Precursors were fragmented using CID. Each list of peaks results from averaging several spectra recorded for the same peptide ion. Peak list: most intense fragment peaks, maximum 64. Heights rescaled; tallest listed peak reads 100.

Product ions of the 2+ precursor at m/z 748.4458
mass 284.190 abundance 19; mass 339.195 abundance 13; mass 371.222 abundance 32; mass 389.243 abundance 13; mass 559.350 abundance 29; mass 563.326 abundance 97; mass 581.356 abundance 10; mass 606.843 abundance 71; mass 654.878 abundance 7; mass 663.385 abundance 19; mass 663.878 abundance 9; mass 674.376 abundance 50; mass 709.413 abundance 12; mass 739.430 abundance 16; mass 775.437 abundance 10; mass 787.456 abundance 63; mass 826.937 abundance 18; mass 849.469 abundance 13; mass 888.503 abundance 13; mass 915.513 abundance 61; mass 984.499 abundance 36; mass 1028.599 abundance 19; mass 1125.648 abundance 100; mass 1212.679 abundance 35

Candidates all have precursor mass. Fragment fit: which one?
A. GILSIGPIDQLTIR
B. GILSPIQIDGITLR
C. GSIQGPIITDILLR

Answer: B (GILSPIQIDGITLR). Matched b and y ions per candidate: 8 for A, 15 for B and 0 for C.

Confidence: 99%
Peak identities:
- 389.24: y_3 +TLR
- 559.35: y_5 +GI
- 674.38: y_6 +D
- 787.46: y_7 +I
- 915.51: y_8 +Q
- 1028.60: y_9 +I
- 1125.65: y_10 +P
- 563.33: y_10²⁺
- 1212.68: y_11 +S
- 606.84: y_11²⁺
- 663.39: y_12²⁺ +L
- 284.19: b_3 +GIL
- 371.22: b_4 +S
- 581.36: b_6 +PI
- 709.41: b_7 +Q
- 654.88: y_12-NH3²⁺
- 739.43: prec-H2O²⁺
- 339.20: int. PIQ
- 663.88: y_12²⁺ isotope